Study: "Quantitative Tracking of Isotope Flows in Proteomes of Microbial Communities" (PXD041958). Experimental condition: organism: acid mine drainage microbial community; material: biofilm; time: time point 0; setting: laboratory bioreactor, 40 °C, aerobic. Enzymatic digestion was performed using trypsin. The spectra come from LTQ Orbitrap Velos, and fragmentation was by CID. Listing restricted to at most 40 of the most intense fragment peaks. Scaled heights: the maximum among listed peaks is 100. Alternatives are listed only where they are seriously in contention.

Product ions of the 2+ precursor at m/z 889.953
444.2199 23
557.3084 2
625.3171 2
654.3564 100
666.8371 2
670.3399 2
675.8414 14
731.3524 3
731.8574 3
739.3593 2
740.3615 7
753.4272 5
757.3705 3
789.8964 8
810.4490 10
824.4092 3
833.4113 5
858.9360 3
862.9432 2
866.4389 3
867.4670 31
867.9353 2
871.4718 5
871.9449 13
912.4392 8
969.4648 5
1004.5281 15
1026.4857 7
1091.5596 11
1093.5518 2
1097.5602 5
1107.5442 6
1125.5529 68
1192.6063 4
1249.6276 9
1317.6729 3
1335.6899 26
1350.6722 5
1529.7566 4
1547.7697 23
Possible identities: {"ISVQ[Deamidated]TGTSHGGVPLPDGR": "near certain, 99%"}
Molecular formula: C75H123N23O27
Calculated monoisotopic mass: 1777.8959 Da
Cleavages seen: 15 of 17
Precursor neutral mass: 1777.891 Da
Residues whose order the peaks leave open: P15-D16, G17-R18
Assigned peaks:
444.2199 23 y4
557.3084 2 y5
625.3171 2 y13++
654.3564 100 y6
666.8371 2 y14-H2O++
670.3399 2 b7-H2O
675.8414 14 y14++
731.3524 3 y15-H2O++
731.8574 3 y15-H2O++ iso1
739.3593 2 n/a
740.3615 7 y15++
753.4272 5 y7
757.3705 3 b8-H2O
789.8964 8 y16++
810.4490 10 y8
824.4092 3 y17-H2O++
833.4113 5 y17++
858.9360 3 n/a
862.9432 2 n/a
866.4389 3 n/a
867.4670 31 y9
867.9353 2 n/a
871.4718 5 n/a
871.9449 13 n/a
912.4392 8 b9
969.4648 5 b10
1004.5281 15 y10
1026.4857 7 b11
1091.5596 11 y11
1093.5518 2 n/a
1097.5602 5 a12
1107.5442 6 b12-H2O
1125.5529 68 b12
1192.6063 4 y12
1249.6276 9 y13
1317.6729 3 b14-H2O
1335.6899 26 b14
1350.6722 5 y14
1529.7566 4 b16-H2O
1547.7697 23 b16